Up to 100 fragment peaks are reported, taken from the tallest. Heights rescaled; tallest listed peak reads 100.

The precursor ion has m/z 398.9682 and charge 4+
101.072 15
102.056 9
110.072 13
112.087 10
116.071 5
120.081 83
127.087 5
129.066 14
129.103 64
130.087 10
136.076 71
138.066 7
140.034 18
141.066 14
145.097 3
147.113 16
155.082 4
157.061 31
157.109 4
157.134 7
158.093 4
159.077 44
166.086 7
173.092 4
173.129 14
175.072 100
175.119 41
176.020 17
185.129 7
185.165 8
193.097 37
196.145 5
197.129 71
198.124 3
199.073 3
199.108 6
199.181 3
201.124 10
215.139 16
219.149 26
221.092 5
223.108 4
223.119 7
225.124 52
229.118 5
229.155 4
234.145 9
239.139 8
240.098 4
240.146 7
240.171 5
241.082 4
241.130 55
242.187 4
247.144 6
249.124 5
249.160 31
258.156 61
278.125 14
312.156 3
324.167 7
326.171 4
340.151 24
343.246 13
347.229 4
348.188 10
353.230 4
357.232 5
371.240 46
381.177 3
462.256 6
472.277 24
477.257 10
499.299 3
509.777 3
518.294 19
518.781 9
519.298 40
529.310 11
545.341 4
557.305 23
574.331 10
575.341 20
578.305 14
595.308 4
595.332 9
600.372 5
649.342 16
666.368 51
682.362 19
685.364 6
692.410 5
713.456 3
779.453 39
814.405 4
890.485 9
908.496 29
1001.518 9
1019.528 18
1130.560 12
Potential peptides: {"TRLE[Carbamidomethyl]QEIATYRR": "90%"}
Modified residues: carbamidomethylation on E4
Formula: C67H113N23O22
Explained intensity: 35%
Backbone bonds with an ion: 8 of 11
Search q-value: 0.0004
Observed mass: 1591.844 Da
Fragment annotation: {"immonium Q": 101.072, "immonium E": 102.056, "immonium R-NH3": 112.087, "immonium Y": 136.076, "y1-H2O": 157.109, "y1-NH3": 158.093, "y1": 175.119, "b2-H2O": 240.146, "b2-NH3": 241.130, "b2": 258.156, "a3": 343.246, "b3-H2O": 353.230, "b3": 371.240, "y3-NH3": 477.257, "y8-H2O^2": 509.777, "y8^2": 518.781, "a4": 529.310, "b4": 557.305, "y4-NH3": 578.305, "y4": 595.332, "y5-NH3": 649.342, "y5": 666.368, "b5": 685.364, "y6": 779.453, "b6": 814.405, "y7-H2O": 890.485, "y7": 908.496, "y8-NH3": 1019.528}

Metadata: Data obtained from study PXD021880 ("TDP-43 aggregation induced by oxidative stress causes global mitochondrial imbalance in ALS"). The sample was taken from Mus musculus. Proteins were subjected to digestion with trypsin. Data were collected on Q Exactive HF. Peaks come from MaxQuant's processed lists, in which most multiply charged fragments are given as 1+.